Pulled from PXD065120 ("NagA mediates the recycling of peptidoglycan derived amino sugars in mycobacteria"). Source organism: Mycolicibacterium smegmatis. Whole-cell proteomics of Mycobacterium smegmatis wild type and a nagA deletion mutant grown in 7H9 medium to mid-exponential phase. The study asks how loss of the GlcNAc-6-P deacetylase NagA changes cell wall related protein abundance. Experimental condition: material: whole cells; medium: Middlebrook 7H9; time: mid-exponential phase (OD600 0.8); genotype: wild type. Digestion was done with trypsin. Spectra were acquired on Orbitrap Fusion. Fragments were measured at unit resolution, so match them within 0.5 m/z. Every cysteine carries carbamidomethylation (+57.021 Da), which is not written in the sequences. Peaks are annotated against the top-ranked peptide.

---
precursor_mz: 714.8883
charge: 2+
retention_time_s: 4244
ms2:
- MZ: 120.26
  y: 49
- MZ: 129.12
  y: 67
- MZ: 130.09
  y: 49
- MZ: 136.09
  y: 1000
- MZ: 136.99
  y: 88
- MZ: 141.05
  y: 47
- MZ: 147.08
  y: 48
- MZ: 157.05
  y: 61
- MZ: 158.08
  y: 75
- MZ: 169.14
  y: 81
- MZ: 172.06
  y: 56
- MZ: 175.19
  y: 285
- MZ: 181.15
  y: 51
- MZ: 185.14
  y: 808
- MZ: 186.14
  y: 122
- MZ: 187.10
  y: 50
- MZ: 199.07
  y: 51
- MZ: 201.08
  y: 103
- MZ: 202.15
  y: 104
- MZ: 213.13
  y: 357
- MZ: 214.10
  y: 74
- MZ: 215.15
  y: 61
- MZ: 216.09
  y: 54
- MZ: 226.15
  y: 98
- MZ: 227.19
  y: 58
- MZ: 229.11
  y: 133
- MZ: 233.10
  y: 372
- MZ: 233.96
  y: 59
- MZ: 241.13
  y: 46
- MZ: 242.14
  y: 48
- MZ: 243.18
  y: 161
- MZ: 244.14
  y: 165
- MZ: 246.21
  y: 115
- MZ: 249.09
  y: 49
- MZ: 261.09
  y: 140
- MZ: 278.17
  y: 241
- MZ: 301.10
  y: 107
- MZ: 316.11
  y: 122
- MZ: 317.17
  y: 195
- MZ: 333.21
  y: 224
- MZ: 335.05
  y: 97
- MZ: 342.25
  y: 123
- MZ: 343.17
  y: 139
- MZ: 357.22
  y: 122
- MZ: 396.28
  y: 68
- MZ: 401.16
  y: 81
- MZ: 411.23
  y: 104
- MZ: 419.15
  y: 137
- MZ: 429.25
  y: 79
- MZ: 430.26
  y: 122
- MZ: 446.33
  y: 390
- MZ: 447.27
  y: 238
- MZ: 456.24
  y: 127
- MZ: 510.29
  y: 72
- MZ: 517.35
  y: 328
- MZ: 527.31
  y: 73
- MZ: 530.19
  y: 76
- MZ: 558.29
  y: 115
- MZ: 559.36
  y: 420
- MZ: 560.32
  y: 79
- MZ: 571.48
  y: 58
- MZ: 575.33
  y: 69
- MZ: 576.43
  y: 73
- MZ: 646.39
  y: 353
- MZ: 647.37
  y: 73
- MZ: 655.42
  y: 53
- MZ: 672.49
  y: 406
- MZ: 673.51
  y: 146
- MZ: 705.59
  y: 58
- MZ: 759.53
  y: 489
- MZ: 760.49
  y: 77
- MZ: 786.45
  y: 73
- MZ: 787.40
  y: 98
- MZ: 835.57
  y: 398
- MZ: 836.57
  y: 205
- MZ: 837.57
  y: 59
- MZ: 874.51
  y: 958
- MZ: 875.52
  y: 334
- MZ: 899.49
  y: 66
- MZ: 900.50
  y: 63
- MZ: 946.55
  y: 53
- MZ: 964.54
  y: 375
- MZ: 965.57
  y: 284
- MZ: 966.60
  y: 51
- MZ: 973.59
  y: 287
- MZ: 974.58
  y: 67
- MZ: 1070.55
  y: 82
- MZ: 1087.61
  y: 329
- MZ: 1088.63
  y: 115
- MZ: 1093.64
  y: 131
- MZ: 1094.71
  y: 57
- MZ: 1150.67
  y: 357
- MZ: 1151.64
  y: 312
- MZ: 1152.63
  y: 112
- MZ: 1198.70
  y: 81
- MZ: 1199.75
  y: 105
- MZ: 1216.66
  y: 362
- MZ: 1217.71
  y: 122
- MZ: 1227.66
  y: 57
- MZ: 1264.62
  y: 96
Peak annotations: 175.19 [y1 +R], 246.21 [y2 +A], 317.17 [y3 +A], 430.26 [y4 +I], 517.35 [y5 +S], 646.39 [y6 +E], 759.53 [y7 +L], 874.51 [y8 +D], 973.59 [y9 +V], 1087.61 [y10 +N], 1216.66 [y11 +E], 213.13 [b2 +VL], 342.25 [b3 +E], 456.24 [b4 +N], 158.08 [y1-17], 229.11 [y2-17], 1070.55 [y10-17], 1198.70 [y11-18], 185.14 [a2], 527.31 [a5], 647.37 [y6 iso1], 760.49 [y7 iso1], 875.52 [y8 iso1], 974.58 [y9 iso1], 1088.63 [y10 iso1], 1217.71 [y11 iso1]
Ranking:
#1 VLENVDLESIAAR | very strong, 99%
Modified residues: none; Elemental formula: C61H105N17O22; Theoretical neutral mass: 1427.7620 Da; Precursor error: +0.0 ppm; Explained intensity: 39%; Cleavages seen: 11 of 12; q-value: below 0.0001; Organism: Mycolicibacterium smegmatis; Observed mass: 1427.762 Da